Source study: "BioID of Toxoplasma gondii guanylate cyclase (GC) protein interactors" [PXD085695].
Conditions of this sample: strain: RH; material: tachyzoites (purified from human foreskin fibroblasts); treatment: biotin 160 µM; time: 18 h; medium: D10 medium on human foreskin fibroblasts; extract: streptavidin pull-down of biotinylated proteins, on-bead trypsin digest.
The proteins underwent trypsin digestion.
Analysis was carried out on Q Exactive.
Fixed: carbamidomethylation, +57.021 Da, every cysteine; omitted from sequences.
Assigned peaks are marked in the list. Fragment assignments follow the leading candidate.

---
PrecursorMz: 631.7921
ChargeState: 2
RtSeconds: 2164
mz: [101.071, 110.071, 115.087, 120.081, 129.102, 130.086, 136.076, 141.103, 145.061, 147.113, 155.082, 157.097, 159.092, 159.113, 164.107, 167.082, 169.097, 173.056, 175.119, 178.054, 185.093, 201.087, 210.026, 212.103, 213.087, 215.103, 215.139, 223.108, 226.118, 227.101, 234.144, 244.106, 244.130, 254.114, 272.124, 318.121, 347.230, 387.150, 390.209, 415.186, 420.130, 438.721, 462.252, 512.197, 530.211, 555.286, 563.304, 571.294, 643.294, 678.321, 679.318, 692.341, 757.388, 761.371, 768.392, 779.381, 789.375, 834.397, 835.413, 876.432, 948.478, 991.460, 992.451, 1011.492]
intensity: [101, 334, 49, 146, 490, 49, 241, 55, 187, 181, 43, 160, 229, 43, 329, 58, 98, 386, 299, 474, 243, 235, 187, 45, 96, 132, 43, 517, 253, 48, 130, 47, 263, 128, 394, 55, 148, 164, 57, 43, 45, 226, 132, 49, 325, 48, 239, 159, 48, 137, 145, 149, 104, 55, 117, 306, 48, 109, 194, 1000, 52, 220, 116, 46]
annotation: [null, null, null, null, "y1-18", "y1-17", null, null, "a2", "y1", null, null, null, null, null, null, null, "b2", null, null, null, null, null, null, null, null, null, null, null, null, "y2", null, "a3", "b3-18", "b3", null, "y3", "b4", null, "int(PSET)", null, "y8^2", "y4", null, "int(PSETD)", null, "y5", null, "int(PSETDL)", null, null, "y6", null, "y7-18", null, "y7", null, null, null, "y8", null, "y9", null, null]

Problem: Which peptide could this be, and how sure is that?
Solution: DGVDPSETDLSK (very strong)

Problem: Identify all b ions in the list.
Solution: b2, b3 and b4.

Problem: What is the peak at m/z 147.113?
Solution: The ion at m/z 147.113 is y1, corresponding to the last residue (K), charge 1+.

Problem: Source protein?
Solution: Glutamate/leucine/phenylalanine/valine dehydrogenase family protein (TGVEG_249390, A0A125YQU5), residues 347 to 358; number of other genes with the same peptide: 1.

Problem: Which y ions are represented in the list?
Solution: y1, y2, y3, y4, y5, y6, y7, y8 and y9.